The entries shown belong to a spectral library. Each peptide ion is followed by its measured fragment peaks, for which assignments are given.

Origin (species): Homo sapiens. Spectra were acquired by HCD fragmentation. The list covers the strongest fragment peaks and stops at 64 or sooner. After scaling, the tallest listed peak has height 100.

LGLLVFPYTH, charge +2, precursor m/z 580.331
110.072; 26% = imm(H)
120.081; 63% = imm(F)
129.102; 11%
130.066; 10%
136.076; 42% = imm(Y)
137.104; 8%
137.116; 13%
143.118; 19% = a2+
155.127; 14%
156.077; 59% = y1+
157.134; 15%
169.134; 5%
171.113; 26% = b2+
173.128; 16%
175.119; 5%
185.128; 31%
185.165; 21% = internal LV-CO
187.145; 10%
197.129; 12%
199.181; 30% = internal LL-CO
201.123; 18%
213.160; 14% = internal LV
214.119; 4%
215.139; 8%
217.134; 4% = internal FP-CO
219.149; 8% = internal VF-CO
227.175; 19% = internal LL
229.118; 4%
233.129; 4% = internal PY-CO
239.114; 16% = y2-H2O+
239.175; 24%
245.129; 5% = internal FP
247.144; 4% = internal VF
257.124; 44% = y2+
261.124; 9% = internal PY
261.158; 5%
270.181; 9%
284.197; 89% = b3+
298.213; 10%
302.193; 4%
338.244; 5%
344.160; 13% = internal PYT-H2O
355.270; 8%
362.171; 15% = internal PYT
369.287; 22% = a4+
383.264; 19% = internal GLLV
397.283; 15% = b4+
420.188; 9% = y3+
452.759; 4%
468.355; 4%
499.228; 16% = y4-H2O+
509.237; 14% = internal FPYT
517.240; 100% = y4+
527.777; 4%
557.340; 9%
567.309; 5%
571.322; 4% = prec-H2O++
621.278; 5%
646.295; 10% = y5-H2O+
664.308; 60% = y5+
750.313; 9%
763.376; 26% = y6+
876.455; 15% = y7+
1046.569; 5% = y9+
Confidence in the match: very strong, 99%